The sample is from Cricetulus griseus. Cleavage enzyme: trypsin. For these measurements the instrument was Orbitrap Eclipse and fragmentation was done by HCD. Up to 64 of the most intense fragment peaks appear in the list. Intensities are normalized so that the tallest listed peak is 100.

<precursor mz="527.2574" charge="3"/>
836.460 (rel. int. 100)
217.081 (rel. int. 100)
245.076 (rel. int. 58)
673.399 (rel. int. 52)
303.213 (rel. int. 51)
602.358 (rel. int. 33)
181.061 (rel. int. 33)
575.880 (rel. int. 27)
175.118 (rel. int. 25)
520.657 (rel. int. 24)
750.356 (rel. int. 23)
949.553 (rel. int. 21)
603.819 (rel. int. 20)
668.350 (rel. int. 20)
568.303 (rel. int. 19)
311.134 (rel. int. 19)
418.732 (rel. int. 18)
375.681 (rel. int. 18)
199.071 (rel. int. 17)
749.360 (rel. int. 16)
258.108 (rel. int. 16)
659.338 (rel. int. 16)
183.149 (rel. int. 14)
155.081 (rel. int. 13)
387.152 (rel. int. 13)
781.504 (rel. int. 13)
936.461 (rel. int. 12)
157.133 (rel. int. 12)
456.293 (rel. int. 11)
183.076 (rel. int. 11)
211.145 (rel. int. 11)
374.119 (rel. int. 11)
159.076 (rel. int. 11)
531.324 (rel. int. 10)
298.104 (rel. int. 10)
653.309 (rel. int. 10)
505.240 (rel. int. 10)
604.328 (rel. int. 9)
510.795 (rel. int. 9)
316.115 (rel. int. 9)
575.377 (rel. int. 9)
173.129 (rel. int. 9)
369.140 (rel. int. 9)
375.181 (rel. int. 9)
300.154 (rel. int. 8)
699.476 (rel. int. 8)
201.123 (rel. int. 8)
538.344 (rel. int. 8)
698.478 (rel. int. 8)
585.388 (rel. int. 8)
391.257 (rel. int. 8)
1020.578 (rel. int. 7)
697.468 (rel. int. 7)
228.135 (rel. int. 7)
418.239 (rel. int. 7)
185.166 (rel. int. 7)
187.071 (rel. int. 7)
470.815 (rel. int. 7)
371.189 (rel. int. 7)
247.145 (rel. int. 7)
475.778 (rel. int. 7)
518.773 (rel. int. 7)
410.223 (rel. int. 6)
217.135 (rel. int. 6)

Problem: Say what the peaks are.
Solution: 836.460 = y7, 217.081 = a2, 245.076 = b2, 673.399 = y6, 303.213 = y2, 602.358 = y5, 175.118 = y1, 949.553 = y8, 603.819 = y11²⁺, 668.350 = y12²⁺, 568.303 = y10²⁺, 418.732 = y7²⁺, 258.108 = internal ADA, 659.338 = y12-H2O²⁺, 387.152 = internal EADA, 374.119 = b3, 159.076 = internal AD-CO, 531.324 = y4, 298.104 = internal EAD-H2O, 510.795 = y9²⁺, 316.115 = internal EAD, 300.154 = internal DAI, 1020.578 = y9, 418.239 = y3, 187.071 = internal AD, 371.189 = internal ADAI, 410.223 = y7-NH3²⁺

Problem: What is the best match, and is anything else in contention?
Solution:
  DEEADAIYAALDKR (prob. 0.99)

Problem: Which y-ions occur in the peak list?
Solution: y1, y2, y3, y4, y5, y6, y7, y8, y9, y10, y11 and y12.